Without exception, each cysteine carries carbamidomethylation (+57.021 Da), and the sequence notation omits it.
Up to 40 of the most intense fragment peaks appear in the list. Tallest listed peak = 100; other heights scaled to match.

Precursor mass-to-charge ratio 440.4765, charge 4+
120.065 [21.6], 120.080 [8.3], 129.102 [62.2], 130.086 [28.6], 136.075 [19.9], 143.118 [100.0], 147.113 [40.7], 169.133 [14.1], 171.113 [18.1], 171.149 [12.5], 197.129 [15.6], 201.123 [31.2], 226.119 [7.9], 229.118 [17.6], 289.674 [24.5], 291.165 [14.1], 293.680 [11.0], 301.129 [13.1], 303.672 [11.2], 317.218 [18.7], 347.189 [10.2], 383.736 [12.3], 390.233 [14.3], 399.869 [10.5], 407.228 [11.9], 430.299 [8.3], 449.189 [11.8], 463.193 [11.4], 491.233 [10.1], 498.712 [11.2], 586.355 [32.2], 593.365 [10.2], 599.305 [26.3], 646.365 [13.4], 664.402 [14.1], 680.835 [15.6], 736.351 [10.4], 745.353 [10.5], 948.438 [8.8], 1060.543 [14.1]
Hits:
- AVVEYHDGSHAYIGLK - confident, 99%
Modifications: none; Molecular formula: C80H119N21O24; Theoretical neutral mass: 1757.8737 Da; Mass error: +1.8 ppm; Share of listed intensity explained: 62%; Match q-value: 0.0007; Source protein: von Willebrand factor (VWF, P04275); Location: 1317-1332; Taxon: Homo sapiens; Observed mass: 1757.877 Da
What each peak is: y1 (147.113), y3 (317.218), y4 (430.299), y5 (593.365), y6 (664.402), y10 (1060.543), y11^2 (599.305), y11^3 (399.869), y12^2 (680.835), y13^2 (745.353), b2 (171.113), y1-H2O (129.102), y1-NH3 (130.086), y13-H2O^2 (736.351), a2 (143.118), int. VE-CO (201.123), int. VE (229.118), int. YH (301.129), imm(Y) (136.075)

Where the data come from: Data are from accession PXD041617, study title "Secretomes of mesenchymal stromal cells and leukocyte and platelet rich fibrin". The sample was sourced from Homo sapiens. Experimental condition: material: L-PRF conditioned medium; extract: conditioned medium, 3 kDa ultrafiltration. enzyme=trypsin. Spectra from LTQ Orbitrap Elite, fragmentation method HCD.